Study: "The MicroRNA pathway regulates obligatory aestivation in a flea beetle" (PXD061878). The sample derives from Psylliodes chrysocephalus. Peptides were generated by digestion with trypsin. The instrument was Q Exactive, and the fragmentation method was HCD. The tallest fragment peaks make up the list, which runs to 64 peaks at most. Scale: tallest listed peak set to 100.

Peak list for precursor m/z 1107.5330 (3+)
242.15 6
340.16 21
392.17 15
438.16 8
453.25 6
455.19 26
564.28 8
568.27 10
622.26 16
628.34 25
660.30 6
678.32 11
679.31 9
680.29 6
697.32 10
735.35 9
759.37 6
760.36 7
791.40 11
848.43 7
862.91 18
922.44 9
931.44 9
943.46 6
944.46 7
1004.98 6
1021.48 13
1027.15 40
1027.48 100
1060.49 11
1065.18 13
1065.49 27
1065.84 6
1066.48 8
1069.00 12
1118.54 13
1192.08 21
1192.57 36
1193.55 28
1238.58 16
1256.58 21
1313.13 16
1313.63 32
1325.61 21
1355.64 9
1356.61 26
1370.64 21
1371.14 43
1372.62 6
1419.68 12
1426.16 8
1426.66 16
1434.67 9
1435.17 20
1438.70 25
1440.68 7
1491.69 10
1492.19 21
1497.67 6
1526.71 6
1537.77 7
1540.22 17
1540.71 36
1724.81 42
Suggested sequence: AGLPNQDLEFVQFHPTGIYGAGC[Carbamidomethyl]LITEGC[Carbamidomethyl]R
Posterior probability: 99%
Mods: carbamidomethylation on C23 and carbamidomethylation on C29 | Elemental formula: C146H222N40O45S2 | Calculated monoisotopic mass: 3319.5754 Da | Precursor mass error: +0.5 ppm | Share of listed intensity explained: 79% | Bonds covered: 20 of 29 | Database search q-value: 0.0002 | Precursor neutral mass: 3319.577 Da | Stretches of unproven order: A1-L3, P15-T16, G17-I18, G20-A21, G22-C23, T26-E27, G28-R30
Fragment matches: [(392.17, "y3"), (622.26, "y5"), (735.35, "y6"), (848.43, "y7"), (1065.49, "y9"), (1193.55, "y11"), (1356.61, "y12"), (1526.71, "y14"), (1724.81, "y16"), (862.91, "y16²⁺"), (931.44, "y17²⁺"), (1004.98, "y18²⁺"), (1069.00, "y19²⁺"), (1118.54, "y20²⁺"), (1192.08, "y21²⁺"), (1256.58, "y22²⁺"), (1313.13, "y23²⁺"), (1370.64, "y24²⁺"), (1434.67, "y25²⁺"), (1491.69, "y26²⁺"), (1540.22, "y27²⁺"), (1027.15, "y27³⁺"), (242.15, "b3"), (453.25, "b5"), (922.44, "y17-H2O²⁺"), (1060.49, "y19-NH3²⁺"), (1426.16, "y25-NH3²⁺"), (564.28, "b6-NH3"), (678.32, "b7-H2O"), (679.31, "b7-NH3"), (791.40, "b8-H2O"), (340.16, "PNQ internal"), (455.19, "PNQD internal"), (568.27, "PNQDL internal"), (697.32, "PNQDLE internal"), (1027.48, "y27³⁺ isotope"), (1192.57, "y21²⁺ isotope"), (1313.63, "y23²⁺ isotope"), (1371.14, "y24²⁺ isotope"), (1426.66, "y25-NH3²⁺ isotope"), (1435.17, "y25²⁺ isotope"), (1492.19, "y26²⁺ isotope"), (1540.71, "y27²⁺ isotope")]
Looks chimeric with: DLYANTVLSGGTTMYPGIADR/2 at m/z 1108.04, with y6 628.34, y12 1238.58, y13 1325.61, y14 1438.70, y15 1537.77